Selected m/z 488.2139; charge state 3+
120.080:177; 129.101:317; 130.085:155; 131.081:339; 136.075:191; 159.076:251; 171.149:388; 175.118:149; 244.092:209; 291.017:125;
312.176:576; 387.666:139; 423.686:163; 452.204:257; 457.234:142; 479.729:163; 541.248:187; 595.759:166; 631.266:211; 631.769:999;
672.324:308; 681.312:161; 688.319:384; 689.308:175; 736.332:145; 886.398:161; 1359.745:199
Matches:
- ASNESASQFNDHR | 0.99
Precursor mass error: -2.3 ppm
Share of listed intensity explained: 31%
Cleavages seen: 6 of 12
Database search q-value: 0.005
Species: Caenorhabditis elegans
Precursor neutral mass: 1461.620 Da
Ions assigned:
175.118: y(1)
312.176: y(2)
541.248: y(4)
452.204: y(7)++
595.759: y(10)++
159.076: b(2)
131.081: a(2)
120.080: Imm-F

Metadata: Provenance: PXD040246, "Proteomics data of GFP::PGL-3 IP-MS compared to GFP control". Taxon: Caenorhabditis elegans. Sample conditions: material: embryos; treatment: heat stress (26 °C); extract: GFP-Trap immunoprecipitation. Proteins were digested with trypsin. The peptide ions were fragmented by HCD; the mass spectrometer was Orbitrap Exploris 480.